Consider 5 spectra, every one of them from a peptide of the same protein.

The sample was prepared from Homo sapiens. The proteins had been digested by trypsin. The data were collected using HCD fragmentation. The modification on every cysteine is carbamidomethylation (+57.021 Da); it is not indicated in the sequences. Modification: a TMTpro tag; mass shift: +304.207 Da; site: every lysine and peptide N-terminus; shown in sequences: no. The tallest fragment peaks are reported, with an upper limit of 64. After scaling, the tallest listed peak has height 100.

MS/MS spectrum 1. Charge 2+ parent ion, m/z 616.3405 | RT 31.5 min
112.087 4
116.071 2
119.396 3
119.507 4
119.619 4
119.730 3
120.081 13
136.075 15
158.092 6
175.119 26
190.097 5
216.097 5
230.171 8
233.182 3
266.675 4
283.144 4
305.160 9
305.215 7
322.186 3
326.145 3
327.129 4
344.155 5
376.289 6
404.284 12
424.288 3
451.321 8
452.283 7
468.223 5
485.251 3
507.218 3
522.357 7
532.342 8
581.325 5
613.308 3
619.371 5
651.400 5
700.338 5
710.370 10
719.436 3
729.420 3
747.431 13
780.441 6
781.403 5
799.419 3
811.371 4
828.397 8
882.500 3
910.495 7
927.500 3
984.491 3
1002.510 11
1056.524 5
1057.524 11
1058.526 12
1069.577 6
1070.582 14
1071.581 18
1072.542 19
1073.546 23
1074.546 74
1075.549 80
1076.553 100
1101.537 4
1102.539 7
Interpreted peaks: 175.119 -> y1 +R, 322.186 -> y2 +F, 485.251 -> y3 +Y, 613.308 -> y4 +Q, 700.338 -> y5 +S, 828.397 -> y6 +Q, 404.284 -> b1 +V, 532.342 -> b2 +Q, 619.371 -> b3 +S, 747.431 -> b4 +Q, 910.495 -> b5 +Y, 158.092 -> y1-NH3, 305.160 -> y2-NH3, 468.223 -> y3-NH3, 811.371 -> y6-NH3, 729.420 -> b4-H2O, 376.289 -> a1, 719.436 -> a4, 882.500 -> a5, 326.145 -> int(QSQ-H2O), 344.155 -> int(QSQ), 507.218 -> int(QSQY), 112.087 -> Imm-R-NH3, 120.081 -> Imm-F, 136.075 -> Imm-Y, 305.215 -> cleaved tag
Peptide: VQSQYFR - 99%

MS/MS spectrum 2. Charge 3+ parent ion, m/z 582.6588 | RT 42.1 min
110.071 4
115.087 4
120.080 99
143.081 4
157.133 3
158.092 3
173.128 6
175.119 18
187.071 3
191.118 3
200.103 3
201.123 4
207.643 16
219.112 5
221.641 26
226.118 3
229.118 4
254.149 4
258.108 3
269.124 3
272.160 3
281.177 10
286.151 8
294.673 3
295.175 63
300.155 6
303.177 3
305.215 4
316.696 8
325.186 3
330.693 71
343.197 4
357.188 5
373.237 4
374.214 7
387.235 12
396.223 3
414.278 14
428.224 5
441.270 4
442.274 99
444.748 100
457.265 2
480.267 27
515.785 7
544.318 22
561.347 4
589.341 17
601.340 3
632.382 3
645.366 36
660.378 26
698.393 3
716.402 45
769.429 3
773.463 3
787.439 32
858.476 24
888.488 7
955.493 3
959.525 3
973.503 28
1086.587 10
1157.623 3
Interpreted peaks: 175.119 -> y1 +R, 303.177 -> y2 +Q, 374.214 -> y3 +A, 544.318 -> y5 +VA, 645.366 -> y6 +T, 716.402 -> y7 +A, 787.439 -> y8 +A, 858.476 -> y9 +A, 973.503 -> y10 +D, 1086.587 -> y11 +L, 1157.623 -> y12 +A, 442.274 -> b1 +H, 221.641 -> b1(2+), 589.341 -> b2 +F, 295.175 -> b2(2+), 660.378 -> b3 +A, 330.693 -> b3(2+), 773.463 -> b4 +L, 387.235 -> b4(2+), 888.488 -> b5 +D, 444.748 -> b5(2+), 959.525 -> b6 +A, 480.267 -> b6(2+), 515.785 -> b7(2+) +A, 158.092 -> y1-NH3, 286.151 -> y2-NH3, 357.188 -> y3-NH3, 428.224 -> y4-NH3, 698.393 -> y7-H2O, 769.429 -> y8-H2O, 955.493 -> y10-H2O, 414.278 -> a1, 561.347 -> a2, 632.382 -> a3, 115.087 -> int(AA-CO), 143.081 -> int(AA), 173.128 -> int(TV-CO), 187.071 -> int(DA), 191.118 -> int(FA-CO), 200.103 -> int(AQ), 201.123 -> int(TV), 219.112 -> int(FA), 229.118 -> int(LD), 254.149 -> int(ATV-H2O), 258.108 -> int(DAA), 272.160 -> int(ATV), 300.155 -> int(ALD), 343.197 -> int(AATV), 110.071 -> Imm-H, 120.080 -> Imm-F, 305.215 -> cleaved tag
Peptide: HFALDAAATVAAQR - 99%

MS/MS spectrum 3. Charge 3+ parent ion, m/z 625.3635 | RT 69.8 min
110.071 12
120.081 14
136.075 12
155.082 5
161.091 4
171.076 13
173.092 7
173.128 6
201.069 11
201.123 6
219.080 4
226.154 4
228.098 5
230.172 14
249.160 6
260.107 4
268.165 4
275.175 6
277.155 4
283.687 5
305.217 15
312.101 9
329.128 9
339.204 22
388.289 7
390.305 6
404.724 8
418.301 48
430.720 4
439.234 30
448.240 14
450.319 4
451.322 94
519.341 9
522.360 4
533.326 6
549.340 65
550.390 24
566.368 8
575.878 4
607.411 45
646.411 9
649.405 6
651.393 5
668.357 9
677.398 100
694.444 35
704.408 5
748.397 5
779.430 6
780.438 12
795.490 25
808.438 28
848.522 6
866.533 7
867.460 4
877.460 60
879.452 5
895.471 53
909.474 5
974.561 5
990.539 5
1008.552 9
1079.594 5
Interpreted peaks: 451.322 -> y1 +K, 550.390 -> y2 +V, 607.411 -> y3 +G, 694.444 -> y4 +S, 795.490 -> y5 +T, 866.533 -> y6 +A, 418.301 -> b1 +L, 549.340 -> b2 +M, 677.398 -> b3 +Q, 808.438 -> b4 +M, 895.471 -> b5 +S, 1008.552 -> b6 +L, 1079.594 -> b7 +A, 848.522 -> y6-H2O, 877.460 -> b5-H2O, 990.539 -> b6-H2O, 390.305 -> a1, 649.405 -> a3, 155.082 -> int(AT-H2O), 173.092 -> int(AT), 173.128 -> int(SL-CO), 201.069 -> int(MS-H2O), 201.123 -> int(SL), 219.080 -> int(MS), 260.107 -> int(MQ), 305.217 -> cleaved tag
Peptide: LMQMSLATSGVK - 99%

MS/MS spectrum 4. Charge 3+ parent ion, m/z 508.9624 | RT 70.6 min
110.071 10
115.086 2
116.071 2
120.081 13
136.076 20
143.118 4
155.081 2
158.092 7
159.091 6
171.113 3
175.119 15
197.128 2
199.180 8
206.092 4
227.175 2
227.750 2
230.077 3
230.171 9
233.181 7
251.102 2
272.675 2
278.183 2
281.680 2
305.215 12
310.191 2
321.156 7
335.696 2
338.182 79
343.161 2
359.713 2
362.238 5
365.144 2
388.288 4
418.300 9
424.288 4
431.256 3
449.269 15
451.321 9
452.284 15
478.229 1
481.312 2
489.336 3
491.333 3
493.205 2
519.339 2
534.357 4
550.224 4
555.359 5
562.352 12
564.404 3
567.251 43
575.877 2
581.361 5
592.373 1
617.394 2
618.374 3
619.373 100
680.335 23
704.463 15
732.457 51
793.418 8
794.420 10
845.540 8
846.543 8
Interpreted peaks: 175.119 -> y1 +R, 338.182 -> y2 +Y, 567.251 -> y5 +GGD, 680.335 -> y6 +L, 793.418 -> y7 +L, 362.238 -> b1 +G, 449.269 -> b2 +S, 562.352 -> b3 +L, 619.373 -> b4 +G, 732.457 -> b5 +I, 845.540 -> b6 +L, 158.092 -> y1-NH3, 321.156 -> y2-NH3, 493.205 -> y4-NH3, 550.224 -> y5-NH3, 431.256 -> b2-H2O, 534.357 -> a3, 704.463 -> a5, 143.118 -> int(LG-CO), 171.113 -> int(LG), 199.180 -> int(IL-CO), 227.175 -> int(IL), 230.077 -> int(GGD), 343.161 -> int(LGGD), 136.076 -> Imm-Y, 305.215 -> cleaved tag, 846.543 -> b6 iso1
Peptide: GSLGILLGGDYR - 99%

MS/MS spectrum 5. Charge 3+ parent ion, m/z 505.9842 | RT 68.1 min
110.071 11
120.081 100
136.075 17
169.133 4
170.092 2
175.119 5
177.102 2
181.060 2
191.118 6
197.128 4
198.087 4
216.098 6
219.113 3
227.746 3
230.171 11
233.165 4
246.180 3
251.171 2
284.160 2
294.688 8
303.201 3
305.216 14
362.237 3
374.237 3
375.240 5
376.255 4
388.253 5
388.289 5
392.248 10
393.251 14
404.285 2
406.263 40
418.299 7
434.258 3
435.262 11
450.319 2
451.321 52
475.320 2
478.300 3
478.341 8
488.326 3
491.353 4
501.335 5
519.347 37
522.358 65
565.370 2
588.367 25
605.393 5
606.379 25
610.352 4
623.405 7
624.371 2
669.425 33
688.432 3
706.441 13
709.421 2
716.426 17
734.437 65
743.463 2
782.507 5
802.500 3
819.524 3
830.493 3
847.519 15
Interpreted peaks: 451.321 -> y1 +K, 522.358 -> y2 +A, 669.425 -> y3 +F, 782.507 -> y4 +L, 406.263 -> b1 +T, 519.347 -> b2 +I, 606.379 -> b3 +S, 734.437 -> b4 +Q, 847.519 -> b5 +L, 501.335 -> b2-H2O, 588.367 -> b3-H2O, 716.426 -> b4-H2O, 830.493 -> b5-NH3, 491.353 -> a2, 706.441 -> a4, 819.524 -> a5, 191.118 -> int(FA-CO), 198.087 -> int(SQ-H2O), 216.098 -> int(SQ), 219.113 -> int(FA), 120.081 -> Imm-F, 305.216 -> cleaved tag
Peptide: TISQLFAK - 99%

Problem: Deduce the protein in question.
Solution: Angiomotin (AMOT, Q4VCS5).

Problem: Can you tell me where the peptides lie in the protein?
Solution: VQSQYFR (114-120), LMQMSLATSGVK (178-189), TISQLFAK (536-543), HFALDAAATVAAQR (693-706), GSLGILLGGDYR (822-833).

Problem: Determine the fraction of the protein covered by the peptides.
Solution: 5% (53 of 1084 residues).